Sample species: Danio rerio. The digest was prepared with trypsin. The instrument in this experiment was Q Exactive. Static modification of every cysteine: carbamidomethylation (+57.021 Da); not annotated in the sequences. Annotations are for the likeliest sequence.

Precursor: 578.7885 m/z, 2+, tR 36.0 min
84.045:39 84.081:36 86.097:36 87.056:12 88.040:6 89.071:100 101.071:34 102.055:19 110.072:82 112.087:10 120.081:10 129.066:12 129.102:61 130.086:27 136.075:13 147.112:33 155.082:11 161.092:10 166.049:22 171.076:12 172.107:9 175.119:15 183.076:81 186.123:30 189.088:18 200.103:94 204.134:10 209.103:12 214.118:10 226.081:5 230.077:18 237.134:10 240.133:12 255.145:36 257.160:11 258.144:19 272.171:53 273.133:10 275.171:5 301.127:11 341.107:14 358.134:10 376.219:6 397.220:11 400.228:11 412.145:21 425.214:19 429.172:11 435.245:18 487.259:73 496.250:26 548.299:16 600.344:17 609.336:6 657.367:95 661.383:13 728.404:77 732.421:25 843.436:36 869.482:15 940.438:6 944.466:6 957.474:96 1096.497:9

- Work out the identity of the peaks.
  175.119 = y1 | 272.171 = y2 | 400.228 = y3 | 487.259 = y4 | 600.344 = y5 | 657.367 = y6 | 728.404 = y7 | 843.436 = y8 | 957.474 = y9 | 200.103 = b2 | 429.172 = b4 | 255.145 = y2-NH3 | 940.438 = y9-NH3 | 183.076 = b2-NH3 | 412.145 = b4-NH3 | 172.107 = a2 | 129.066 = internal AG | 230.077 = internal ND | 240.133 = internal GIS-H2O | 258.144 = internal GIS | 358.134 = internal QND | 84.045 = Q-NH3 immonium | 86.097 = L/I immonium | 87.056 = N immonium | 88.040 = D immonium | 101.071 = Q immonium | 112.087 = R-NH3 immonium

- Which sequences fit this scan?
  * AQNDAGISQPR (prob. 99%)